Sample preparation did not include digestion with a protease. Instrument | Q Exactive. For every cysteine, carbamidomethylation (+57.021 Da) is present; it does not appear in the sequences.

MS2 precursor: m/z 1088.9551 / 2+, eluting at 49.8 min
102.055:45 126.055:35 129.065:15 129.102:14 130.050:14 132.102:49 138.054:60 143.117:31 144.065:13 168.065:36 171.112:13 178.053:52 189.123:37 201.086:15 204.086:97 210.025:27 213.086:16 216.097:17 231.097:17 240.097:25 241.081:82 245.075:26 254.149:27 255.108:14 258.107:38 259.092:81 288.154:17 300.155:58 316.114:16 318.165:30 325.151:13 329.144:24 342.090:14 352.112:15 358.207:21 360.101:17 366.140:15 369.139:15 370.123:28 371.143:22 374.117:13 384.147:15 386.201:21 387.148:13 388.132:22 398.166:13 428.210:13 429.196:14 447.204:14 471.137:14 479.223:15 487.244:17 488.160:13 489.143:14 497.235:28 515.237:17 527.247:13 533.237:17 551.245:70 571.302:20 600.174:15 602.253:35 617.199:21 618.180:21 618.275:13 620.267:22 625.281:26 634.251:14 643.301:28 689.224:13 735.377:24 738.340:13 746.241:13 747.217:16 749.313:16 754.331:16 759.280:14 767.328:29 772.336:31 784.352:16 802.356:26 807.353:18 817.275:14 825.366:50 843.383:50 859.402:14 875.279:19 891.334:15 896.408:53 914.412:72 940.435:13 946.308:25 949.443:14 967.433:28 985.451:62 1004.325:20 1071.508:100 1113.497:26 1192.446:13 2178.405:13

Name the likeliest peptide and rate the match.
SGAGLEQEAAAGAEDDEEEEGI
Confidence in the match: 99%

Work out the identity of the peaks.
E immonium	102.055
y1	132.102
y2-H2O	171.112
y2	189.123
b3	216.097
internal GAE-H2O	240.097
b4-H2O	255.108
internal GAE	258.107
y3-H2O	300.155
internal AED	316.114
y3	318.165
internal QEA	329.144
internal EDD-H2O	342.090
a5	358.207
internal EDD	360.101
internal EQE-H2O	369.139
internal EEE-H2O	370.123
internal DEE	374.117
b5	386.201
internal EQE	387.148
internal EEE	388.132
internal GLEQ	428.210
y4-H2O	429.196
y4	447.204
internal EDDE	489.143
b6-H2O	497.235
b6	515.237
b7-H2O	625.281
b7	643.301
b8-H2O	754.331
b8	772.336
b9-H2O	825.366
b9	843.383
b10-H2O	896.408
b10	914.412
b11-H2O	967.433
b11	985.451
b13	1113.497
y11	1192.446